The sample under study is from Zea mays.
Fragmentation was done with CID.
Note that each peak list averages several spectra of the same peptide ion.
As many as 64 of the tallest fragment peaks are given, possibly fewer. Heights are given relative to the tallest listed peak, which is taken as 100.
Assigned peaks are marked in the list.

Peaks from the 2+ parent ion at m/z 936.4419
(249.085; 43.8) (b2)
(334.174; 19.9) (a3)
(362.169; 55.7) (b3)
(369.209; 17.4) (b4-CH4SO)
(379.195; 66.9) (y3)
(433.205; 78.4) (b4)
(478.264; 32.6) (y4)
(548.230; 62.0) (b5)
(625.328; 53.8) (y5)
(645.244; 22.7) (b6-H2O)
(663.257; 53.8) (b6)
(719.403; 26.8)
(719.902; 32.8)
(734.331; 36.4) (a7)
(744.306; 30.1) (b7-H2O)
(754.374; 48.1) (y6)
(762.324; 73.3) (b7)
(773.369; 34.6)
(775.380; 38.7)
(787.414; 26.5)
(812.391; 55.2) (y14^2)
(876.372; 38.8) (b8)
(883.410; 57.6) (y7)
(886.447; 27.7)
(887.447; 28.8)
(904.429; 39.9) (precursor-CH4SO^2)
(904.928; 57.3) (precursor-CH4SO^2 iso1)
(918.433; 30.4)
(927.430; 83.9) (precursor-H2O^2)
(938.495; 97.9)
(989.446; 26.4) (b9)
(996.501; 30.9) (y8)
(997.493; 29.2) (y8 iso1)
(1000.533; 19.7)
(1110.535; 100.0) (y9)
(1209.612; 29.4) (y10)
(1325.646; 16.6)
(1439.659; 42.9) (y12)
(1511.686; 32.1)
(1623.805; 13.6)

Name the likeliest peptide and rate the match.
1. M(ox)TLADDVNLEEFVMTK (99%)

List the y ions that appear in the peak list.
y3, y4, y5, y6, y7, y8, y9, y10, y12 and y14.

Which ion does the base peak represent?
For m/z 1110.535, the assignment is y9: the last 9 residues (NLEEFVMTK), charge 1+.

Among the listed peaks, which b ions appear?
b2, b3, b4, b5, b6, b7, b8 and b9.

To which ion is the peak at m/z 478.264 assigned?
m/z 478.264 is due to y4, that is, the last 4 residues (VMTK), charge 1+.